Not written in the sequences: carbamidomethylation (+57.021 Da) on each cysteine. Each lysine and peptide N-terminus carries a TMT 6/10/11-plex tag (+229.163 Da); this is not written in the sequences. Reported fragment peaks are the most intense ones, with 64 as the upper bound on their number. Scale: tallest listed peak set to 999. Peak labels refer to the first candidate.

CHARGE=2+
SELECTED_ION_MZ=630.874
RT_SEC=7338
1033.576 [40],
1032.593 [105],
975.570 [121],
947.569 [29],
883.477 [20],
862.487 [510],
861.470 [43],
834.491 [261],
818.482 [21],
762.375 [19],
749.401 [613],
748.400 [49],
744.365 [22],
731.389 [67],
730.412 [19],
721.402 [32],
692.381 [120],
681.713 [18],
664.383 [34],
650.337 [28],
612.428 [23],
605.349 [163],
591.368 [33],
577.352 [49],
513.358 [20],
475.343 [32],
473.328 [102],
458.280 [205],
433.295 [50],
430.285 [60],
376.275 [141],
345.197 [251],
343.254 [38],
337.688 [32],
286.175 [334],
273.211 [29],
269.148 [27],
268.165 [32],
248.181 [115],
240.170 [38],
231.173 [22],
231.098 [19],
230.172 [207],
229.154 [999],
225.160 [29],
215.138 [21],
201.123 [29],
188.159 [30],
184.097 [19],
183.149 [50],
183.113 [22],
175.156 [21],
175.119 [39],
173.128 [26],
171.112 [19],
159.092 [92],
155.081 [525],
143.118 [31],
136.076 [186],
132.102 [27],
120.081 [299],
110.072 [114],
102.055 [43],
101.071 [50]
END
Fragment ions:
120.081: imm F
132.102: y1
143.118: internal GL-CO
155.081: internal GP
171.112: internal GL
229.154: y2
268.165: y3-H2O
286.175: y3
345.197: b1
430.285: a2
458.280: b2
577.352: a3
605.349: b3
664.383: a4
692.381: b4
731.389: b5-H2O
749.401: b5
834.491: a6
862.487: b6
947.569: a7
975.570: b7
1032.593: b8
Putative peptide: DLFSGLIGPL
Probability: 99%
Calculated monoisotopic mass: 1259.7328 Da; Backbone bonds with an ion: 9 of 9; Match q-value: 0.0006; Neutral mass: 1259.733 Da; Cleavage: one end was not made by the enzyme; Stretches of unproven order: none

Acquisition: The origin of the sample is Bos taurus. Conditions of this sample: material: serum. For digestion, trypsin was used. Data were collected on Q Exactive.